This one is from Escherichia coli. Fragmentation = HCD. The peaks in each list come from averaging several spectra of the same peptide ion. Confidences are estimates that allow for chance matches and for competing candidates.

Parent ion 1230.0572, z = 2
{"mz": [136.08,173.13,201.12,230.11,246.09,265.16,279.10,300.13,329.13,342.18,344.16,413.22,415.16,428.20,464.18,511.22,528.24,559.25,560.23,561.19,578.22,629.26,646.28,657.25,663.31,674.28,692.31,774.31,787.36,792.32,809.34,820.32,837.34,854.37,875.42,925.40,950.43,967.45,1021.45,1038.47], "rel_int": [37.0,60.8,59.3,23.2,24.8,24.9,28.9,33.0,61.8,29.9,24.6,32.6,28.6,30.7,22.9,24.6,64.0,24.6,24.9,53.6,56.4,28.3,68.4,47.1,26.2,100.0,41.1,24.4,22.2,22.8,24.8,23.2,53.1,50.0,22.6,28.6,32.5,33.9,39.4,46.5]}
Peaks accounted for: immonium Y at 136.08, int TV-CO at 173.13, int TV at 201.12, int TQ at 230.11, int NM at 246.09, y2 at 265.16, b2 at 279.10, int ANN at 300.13, int NNI at 342.18, int TQN at 344.16, int ANNI at 413.22, int DANN at 415.16, b4 at 464.18, b5-NH3 at 561.19, b5 at 578.22, b6-NH3 at 674.28, b7-NH3 at 837.34, b7 at 854.37, b8-NH3 at 950.43, b8 at 967.45
What it could be:
#1 YDANNIYLATTYSETQNMTVF, probability 90%
Intensity explained: 54%
Cleavages seen: 6 of 20
Order not fixed by the main ion series: Y1-D2, A3-N4, I6-Y7, A9-T19, V20-F21